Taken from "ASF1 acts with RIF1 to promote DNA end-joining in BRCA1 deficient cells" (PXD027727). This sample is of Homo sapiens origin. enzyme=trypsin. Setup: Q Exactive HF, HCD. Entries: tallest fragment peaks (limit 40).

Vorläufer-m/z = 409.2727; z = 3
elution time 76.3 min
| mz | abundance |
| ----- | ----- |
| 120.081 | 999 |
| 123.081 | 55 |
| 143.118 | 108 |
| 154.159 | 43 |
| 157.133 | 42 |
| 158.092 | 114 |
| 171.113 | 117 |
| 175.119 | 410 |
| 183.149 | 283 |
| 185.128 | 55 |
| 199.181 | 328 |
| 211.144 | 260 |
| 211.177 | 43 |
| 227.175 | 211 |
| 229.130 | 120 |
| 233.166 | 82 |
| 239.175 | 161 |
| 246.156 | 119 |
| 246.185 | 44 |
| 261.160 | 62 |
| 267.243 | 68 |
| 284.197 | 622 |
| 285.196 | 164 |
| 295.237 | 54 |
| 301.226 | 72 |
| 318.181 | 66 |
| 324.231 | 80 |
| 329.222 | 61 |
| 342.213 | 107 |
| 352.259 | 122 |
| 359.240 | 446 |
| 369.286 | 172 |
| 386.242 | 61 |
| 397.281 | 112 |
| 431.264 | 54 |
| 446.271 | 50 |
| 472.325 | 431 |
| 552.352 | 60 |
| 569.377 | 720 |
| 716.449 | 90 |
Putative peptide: LLGLLFPLLAR 99%
Mods: none; Monoisotopic mass: 1224.7958 Da; Mass error: +0.4 ppm; Matched intensity: 88%; Protein match: Importin-4 (IPO4, Q8TEX9); Species: Homo sapiens; Residues whose order the peaks leave open: none
Fragment ions: 120.081 immonium F; 143.118 internal LG-CO; 157.133 internal LA-CO; 158.092 y1-NH3; 171.113 internal LG; 175.119 y1; 183.149 internal PL-CO; 185.128 internal LA; 199.181 a2; 211.144 internal PL; 227.175 b2; 229.130 y2-NH3; 233.166 internal LF-CO; 246.156 y2; 261.160 internal LF; 284.197 b3; 285.196 y5 2+; 324.231 internal PLL; 342.213 y3-NH3; 359.240 y3; 369.286 a4; 397.281 b4; 431.264 internal GLLF; 472.325 y4; 552.352 y5-NH3; 569.377 y5; 716.449 y6